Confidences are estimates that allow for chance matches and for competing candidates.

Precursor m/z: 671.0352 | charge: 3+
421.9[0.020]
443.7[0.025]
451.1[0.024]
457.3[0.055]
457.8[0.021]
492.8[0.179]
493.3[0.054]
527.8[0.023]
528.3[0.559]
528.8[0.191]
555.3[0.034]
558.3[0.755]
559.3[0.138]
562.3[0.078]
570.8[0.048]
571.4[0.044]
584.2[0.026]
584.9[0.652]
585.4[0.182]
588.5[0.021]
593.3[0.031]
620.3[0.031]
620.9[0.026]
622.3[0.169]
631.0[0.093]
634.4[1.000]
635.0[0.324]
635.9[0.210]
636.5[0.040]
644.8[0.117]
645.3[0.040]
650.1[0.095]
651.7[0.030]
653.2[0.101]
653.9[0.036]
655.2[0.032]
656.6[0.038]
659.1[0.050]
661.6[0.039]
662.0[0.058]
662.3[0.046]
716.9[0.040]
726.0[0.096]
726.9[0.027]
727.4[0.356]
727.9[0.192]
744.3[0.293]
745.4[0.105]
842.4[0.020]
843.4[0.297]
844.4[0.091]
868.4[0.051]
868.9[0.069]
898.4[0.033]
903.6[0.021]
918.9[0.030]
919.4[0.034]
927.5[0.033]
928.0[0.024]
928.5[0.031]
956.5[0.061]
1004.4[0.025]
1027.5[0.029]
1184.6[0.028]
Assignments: b10++ 634.4 | y5 558.3 | b9++ 584.9 | b8++ 528.3 | b12++ 727.4 | y8 843.4 | y7 744.3 | b7++ 492.8 | y5 isotope 559.3 | y7 isotope 745.4 | y8 isotope 844.4 | y9 956.5 | b15++ 868.4 | y10 1027.5 | b5 842.4
First choice: [TMTpro]-HAESLAAAIVADPGQTR, probability 99%
Elemental formula: C80[13C]7H144N24[15N]2O28 | Error: +0.9 ppm | Backbone bonds with an ion: 7 of 16 | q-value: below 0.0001 | From protein: TetR-family transcriptional regulator (KY5_3377c, A0A291QA98) | Species: Streptomyces formicae | Precursor neutral mass: 2010.084 Da

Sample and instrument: The sample material stems from Streptomyces formicae. The protein sample was treated with trypsin for digestion. Instrument: Orbitrap Eclipse (fragmentation by CID). Fragments were measured at unit resolution, so match them within 0.5 m/z.